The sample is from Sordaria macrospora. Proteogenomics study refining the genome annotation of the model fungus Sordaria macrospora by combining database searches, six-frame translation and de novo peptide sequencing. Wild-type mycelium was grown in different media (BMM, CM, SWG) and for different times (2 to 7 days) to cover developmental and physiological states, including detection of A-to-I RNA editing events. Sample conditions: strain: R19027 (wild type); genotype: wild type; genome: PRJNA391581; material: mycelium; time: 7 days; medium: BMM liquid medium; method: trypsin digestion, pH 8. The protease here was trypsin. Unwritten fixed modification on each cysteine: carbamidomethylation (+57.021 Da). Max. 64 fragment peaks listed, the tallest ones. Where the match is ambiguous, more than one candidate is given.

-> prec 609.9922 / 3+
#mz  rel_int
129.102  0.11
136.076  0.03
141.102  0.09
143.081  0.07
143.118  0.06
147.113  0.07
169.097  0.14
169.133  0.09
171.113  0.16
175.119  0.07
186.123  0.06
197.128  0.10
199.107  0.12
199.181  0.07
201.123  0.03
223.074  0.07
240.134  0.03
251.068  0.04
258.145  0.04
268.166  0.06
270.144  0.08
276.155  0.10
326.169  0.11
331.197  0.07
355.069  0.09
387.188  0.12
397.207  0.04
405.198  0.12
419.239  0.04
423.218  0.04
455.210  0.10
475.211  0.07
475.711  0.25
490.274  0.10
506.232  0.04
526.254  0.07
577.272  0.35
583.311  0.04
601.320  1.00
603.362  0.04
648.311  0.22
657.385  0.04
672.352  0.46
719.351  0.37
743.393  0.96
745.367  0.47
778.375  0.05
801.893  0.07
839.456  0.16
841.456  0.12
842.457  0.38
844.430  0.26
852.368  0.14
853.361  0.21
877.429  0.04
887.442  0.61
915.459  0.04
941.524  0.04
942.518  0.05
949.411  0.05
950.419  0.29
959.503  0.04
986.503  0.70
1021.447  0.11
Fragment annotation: 129.102: y1-18; 141.102: internal AP-28; 143.081: b2; 143.118: internal AV-28; 147.113: y1; 169.097: internal AP; 169.133: internal PV-28; 171.113: internal AV; 197.128: internal PV; 240.134: b3; 258.145: y2-18; 268.166: internal PAV; 276.155: y2; 326.169: internal PVE; 387.188: y3-18; 397.207: internal APVE; 405.198: y3; 455.210: internal PVEE; 506.232: internal PAEHA; 577.272: b6; 583.311: y5-18; 601.320: y5; 648.311: b7; 672.352: y6; 719.351: b8; 743.393: y7; 842.457: y8; 887.442: b10; 941.524: y9; 986.503: b11
Putative peptide: AAPAEHAAPAVVAAPVEEK (confidence 99%)
Calculated monoisotopic mass: 1826.9527 Da
Cleavages seen: 13 of 18
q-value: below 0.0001
Protein: Uncharacterized protein (SMACR_03483, A0A8S8ZQJ9)
Stretches of unproven order: A4-H6, P9-A10, P15-V16